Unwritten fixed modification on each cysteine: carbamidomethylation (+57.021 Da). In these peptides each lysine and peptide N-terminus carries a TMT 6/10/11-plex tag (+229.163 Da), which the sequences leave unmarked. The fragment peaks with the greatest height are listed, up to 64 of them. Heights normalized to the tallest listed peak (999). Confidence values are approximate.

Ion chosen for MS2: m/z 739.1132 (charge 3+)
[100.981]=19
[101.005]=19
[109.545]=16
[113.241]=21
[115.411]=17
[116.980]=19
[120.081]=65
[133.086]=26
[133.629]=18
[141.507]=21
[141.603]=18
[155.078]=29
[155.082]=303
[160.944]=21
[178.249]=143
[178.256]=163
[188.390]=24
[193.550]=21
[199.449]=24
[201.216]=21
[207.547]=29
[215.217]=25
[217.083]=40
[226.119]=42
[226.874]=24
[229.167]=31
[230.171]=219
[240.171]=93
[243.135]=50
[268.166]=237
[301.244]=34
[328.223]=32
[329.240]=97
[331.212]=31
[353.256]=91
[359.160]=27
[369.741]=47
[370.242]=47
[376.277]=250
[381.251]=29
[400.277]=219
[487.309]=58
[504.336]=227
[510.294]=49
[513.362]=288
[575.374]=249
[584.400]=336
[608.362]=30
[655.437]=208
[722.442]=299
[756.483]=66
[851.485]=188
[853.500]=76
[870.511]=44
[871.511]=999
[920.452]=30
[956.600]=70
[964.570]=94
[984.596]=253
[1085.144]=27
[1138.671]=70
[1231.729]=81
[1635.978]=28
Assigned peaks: 120.081 (imm(F)) | 155.082 (int PG) | 217.083 (int TD) | 230.171 (whole tag) | 243.135 (int LE) | 268.166 (int IPG) | 301.244 (a1) | 329.240 (b1) | 359.160 (int AATD) | 376.277 (y1) | 381.251 (int IPGL) | 400.277 (b2) | 487.309 (y2-NH3) | 504.336 (y2) | 510.294 (int PGLLE) | 513.362 (b3) | 575.374 (y3) | 584.400 (b4) | 655.437 (b5) | 722.442 (y4) | 756.483 (b6) | 851.485 (y5) | 853.500 (b7-H2O) | 871.511 (b7) | 956.600 (a8) | 964.570 (y6) | 984.596 (b8) | 1138.671 (b10) | 1231.729 (y9)
Match: VAIAATDIPGLLEFAQK [99%]
Modifications: only the fixed ones; Molecular formula: C97[13C]8H173N21[15N]2O28; Monoisotopic mass: 2214.3030 Da; Explained intensity: 80%; Bond coverage: 15 of 16; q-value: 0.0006; Protein: Phosphoribosylamine--glycine ligase (purD, B8FP07); Measured neutral mass: 2214.318 Da; Cleavage: one end was not made by the enzyme; Order not shown by the fragments: P9-G10

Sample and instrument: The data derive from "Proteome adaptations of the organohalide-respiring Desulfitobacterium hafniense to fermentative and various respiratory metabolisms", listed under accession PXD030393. This one is from Desulfitobacterium hafniense DCB-2. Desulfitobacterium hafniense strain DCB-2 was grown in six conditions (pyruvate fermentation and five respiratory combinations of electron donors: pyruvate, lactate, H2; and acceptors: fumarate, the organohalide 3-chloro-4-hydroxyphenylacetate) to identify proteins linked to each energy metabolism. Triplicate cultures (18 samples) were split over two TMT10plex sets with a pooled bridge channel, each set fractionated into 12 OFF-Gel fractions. The sample: strain: DCB-2; material: cells; extract: OFF-Gel peptide fraction; fraction: 02. Protease used: trypsin. Fragment spectra were generated by HCD and measured on Orbitrap Fusion Lumos.